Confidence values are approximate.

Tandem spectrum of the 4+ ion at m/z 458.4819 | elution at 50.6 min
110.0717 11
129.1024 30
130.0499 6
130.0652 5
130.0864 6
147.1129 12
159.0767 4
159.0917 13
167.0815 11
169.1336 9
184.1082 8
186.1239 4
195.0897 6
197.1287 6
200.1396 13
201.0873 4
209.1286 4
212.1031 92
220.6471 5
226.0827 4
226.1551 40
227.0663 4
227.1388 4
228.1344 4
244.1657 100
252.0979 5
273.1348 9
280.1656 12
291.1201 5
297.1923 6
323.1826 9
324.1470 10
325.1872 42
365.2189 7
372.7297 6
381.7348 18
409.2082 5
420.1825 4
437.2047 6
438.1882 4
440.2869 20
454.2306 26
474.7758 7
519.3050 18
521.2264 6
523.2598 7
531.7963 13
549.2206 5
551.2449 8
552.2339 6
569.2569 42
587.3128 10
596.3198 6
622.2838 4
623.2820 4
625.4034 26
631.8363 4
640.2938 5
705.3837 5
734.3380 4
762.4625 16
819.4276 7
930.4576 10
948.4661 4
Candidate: PNIEDAENWHGKPVPK (prob. 0.99)
Chemical formula: C82H123N23O25; Calculated mass: 1829.9060 Da; Precursor error: -4.1 ppm; From protein: Transketolase-like protein 2 (TKTL2, Q9H0I9); Location: 253-268; Neutral mass: 1829.898 Da; Order not fixed by the main ion series: P1-N2, G11-K12, P13-V14
Assignments: 110.0717 is imm H | 129.1024 is y1-H2O | 130.0864 is y1-NH3 | 147.1129 is y1 | 159.0917 is imm W | 169.1336 is int PV-CO | 184.1082 is a2 | 186.1239 is int GK | 195.0897 is int HG | 197.1287 is int PV | 200.1396 is int NI-CO | 201.0873 is int AE | 212.1031 is b2 | 220.6471 is y4++ | 226.1551 is y2-H2O | 227.1388 is y2-NH3 | 228.1344 is int NI | 244.1657 is y2 | 297.1923 is a3 | 323.1826 is int HGK | 324.1470 is int WH | 325.1872 is b3 | 381.7348 is y7++ | 437.2047 is b4-NH3 | 438.1882 is int NWH | 440.2869 is y4 | 454.2306 is b4 | 474.7758 is y8++ | 531.7963 is y9++ | 551.2449 is b5-H2O | 552.2339 is b5-NH3 | 569.2569 is b5 | 587.3128 is y10-H2O++ | 596.3198 is y10++ | 622.2838 is b6-H2O | 625.4034 is y6 | 631.8363 is y11++ | 640.2938 is b6 | 762.4625 is y7

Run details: The biological material was derived from Homo sapiens. Acquired with HCD fragmentation.